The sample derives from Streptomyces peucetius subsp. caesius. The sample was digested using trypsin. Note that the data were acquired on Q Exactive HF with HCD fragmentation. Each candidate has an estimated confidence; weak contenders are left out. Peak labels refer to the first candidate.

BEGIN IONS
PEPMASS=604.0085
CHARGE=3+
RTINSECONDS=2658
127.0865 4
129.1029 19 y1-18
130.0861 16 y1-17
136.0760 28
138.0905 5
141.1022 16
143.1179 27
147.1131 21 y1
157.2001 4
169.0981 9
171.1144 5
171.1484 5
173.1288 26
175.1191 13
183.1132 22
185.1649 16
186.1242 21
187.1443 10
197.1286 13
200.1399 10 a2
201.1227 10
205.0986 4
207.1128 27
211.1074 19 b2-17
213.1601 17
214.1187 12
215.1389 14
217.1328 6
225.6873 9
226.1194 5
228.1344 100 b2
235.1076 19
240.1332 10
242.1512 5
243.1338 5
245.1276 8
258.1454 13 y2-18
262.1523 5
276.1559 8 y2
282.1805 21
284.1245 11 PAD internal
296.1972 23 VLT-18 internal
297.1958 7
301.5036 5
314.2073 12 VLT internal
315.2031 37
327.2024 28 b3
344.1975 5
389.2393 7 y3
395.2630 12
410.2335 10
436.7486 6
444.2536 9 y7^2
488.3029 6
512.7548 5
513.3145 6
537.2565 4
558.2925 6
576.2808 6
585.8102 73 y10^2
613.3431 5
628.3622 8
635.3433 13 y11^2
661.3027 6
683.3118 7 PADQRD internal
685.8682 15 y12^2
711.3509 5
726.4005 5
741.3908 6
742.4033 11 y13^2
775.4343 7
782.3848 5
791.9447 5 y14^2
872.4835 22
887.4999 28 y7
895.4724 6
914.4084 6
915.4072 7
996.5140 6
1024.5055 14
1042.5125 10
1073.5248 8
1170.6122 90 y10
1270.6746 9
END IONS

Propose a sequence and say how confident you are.
INVLTVPADQRDVLEK - 0.99

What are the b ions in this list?
b2 and b3.

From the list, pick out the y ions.
y1, y2, y3, y7, y10, y11, y12, y13 and y14.

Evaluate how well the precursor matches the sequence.
theoretical_mz=604.0071; error=+2.2 ppm.

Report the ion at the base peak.
The signal at m/z 228.1344 is annotated b2: the first 2 residues (IN), charge 1+.